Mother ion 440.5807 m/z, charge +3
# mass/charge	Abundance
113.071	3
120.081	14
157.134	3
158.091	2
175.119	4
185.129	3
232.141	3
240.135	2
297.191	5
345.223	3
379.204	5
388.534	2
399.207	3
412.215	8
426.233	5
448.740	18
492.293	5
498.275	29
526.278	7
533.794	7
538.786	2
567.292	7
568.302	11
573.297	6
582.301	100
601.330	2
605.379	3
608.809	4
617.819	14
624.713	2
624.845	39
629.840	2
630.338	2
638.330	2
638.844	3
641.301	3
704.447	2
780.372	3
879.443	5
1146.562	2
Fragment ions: 175.119: y1 +R; 232.141: y2 +G; 379.204: y3 +F; 526.278: y4 +F; 641.301: y5 +D; 399.207: y6^2 +R; 448.740: y7^2 +V; 498.275: y8^2 +V; 533.794: y9^2 +A; 568.302: y10^2 +S(-h2o); 624.845: y11^2 +L; 185.129: b2 +AL; 158.091: y1-17; 780.372: y6-17; 879.443: y7-17; 157.134: a2; 240.135: S(-h2o)AV internal; 120.081: imm F
Rank 1: ALS(-h2o)AVVRDFFGR
Conf.: 90%
Modified residues: dehydration on S3; Chemical formula: C61H94N18O15; Error: +4.3 ppm; Intensity explained: 47%; Bond coverage: 11 of 11; Protein match: DNA-directed RNA polymerase subunit beta (rpoB, B2UQY2); Protein positions: 431-442; Measured neutral mass: 1318.720 Da; Residues whose order the peaks leave open: none

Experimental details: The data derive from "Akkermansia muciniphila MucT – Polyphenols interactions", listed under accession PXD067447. The biological material was derived from Akkermansia muciniphila ATCC BAA-835. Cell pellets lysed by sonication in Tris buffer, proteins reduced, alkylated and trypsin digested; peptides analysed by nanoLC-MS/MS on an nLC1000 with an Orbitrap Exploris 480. Experimental condition: strain: MucT (ATCC BAA-835); material: cells; medium: basal medium; treatment: vehicle control; time: 12 h. The digesting enzyme was trypsin. The mass spectrometer used was Orbitrap Exploris 480, with HCD as the fragmentation method.